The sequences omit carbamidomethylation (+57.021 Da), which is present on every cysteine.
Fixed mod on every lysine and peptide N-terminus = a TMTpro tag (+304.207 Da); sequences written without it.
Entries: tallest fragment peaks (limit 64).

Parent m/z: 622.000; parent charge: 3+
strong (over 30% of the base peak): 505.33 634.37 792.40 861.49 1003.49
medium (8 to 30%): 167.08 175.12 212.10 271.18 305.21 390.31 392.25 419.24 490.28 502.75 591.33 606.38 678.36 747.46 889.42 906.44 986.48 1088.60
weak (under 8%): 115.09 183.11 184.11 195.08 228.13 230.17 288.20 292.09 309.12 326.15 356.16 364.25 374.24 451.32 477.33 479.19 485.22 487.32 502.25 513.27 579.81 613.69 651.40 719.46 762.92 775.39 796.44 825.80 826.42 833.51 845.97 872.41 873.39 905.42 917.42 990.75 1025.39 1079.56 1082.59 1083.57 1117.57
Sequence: SLELNPNNSTAMLR, 99%
Elemental formula: C72[13C]7H135N21[15N]2O26S; Theoretical neutral mass: 1862.9845 Da; Intensity explained: 69%; Protein match: Protein SGT1 homolog (SUGT1, Q9Y2Z0); Protein's organism: Homo sapiens; Residues the ladder does not order: none
Annotated peaks: y1 at 175.12, int(NP-CO) at 184.11, int(NP) at 212.10, int(LN) at 228.13, y2-NH3 at 271.18, y2 at 288.20, whole tag at 305.21, int(NPN) at 326.15, a1 at 364.25, b1 at 392.25, y3 at 419.24, a2 at 477.33, b2-H2O at 487.32, y4 at 490.28, y9 2+ at 502.25, b2 at 505.33, y5 at 591.33, a3 at 606.38, b3 at 634.37, y6 at 678.36, a4 at 719.46, b4 at 747.46, y7 at 792.40, b5 at 861.49, y8-NH3 at 889.42, y8 at 906.44, y9-NH3 at 986.48, y9 at 1003.49

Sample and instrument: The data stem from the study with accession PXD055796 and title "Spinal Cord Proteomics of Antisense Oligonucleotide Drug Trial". Taxon: Homo sapiens. Recorded for this sample: run type: fraction series; material: spinal cord tissue; extract: high-pH reversed-phase peptide fraction; fraction: 86. Proteins were proteolysed with trypsin. These are HCD spectra acquired on Orbitrap Astral.